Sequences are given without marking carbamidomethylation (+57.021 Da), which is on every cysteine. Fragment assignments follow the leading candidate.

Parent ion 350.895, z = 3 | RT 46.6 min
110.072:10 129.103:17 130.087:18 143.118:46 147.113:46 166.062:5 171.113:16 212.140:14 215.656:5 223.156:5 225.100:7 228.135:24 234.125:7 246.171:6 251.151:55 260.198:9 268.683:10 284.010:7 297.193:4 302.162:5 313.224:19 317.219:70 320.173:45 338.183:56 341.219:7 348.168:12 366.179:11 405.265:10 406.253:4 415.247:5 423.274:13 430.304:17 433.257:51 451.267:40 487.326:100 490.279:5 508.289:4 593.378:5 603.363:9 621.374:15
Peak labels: 110.072: imm. H | 129.103: y1-H2O | 130.087: y1-NH3 | 143.118: internal IG-CO | 147.113: y1 | 171.113: internal IG | 215.656: y4++ | 223.156: a2 | 225.100: internal HS | 228.135: internal GLG | 251.151: b2 | 260.198: y2 | 317.219: y3 | 320.173: b3-H2O | 338.183: b3 | 341.219: internal IGLG | 423.274: a4 | 430.304: y4 | 433.257: b4-H2O | 451.267: b4 | 487.326: y5 | 593.378: a6 | 603.363: b6-H2O | 621.374: b6
Sequence: LHSLIGLGIK, confident, 99%
Chemical formula: C49H87N13O12
Cleavages seen: 8 of 9
Measured neutral mass: 1049.663 Da
Residues whose order the peaks leave open: L1-H2

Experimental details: Biological source: Homo sapiens. Cleavage enzyme: trypsin. For these spectra the fragmentation method was HCD.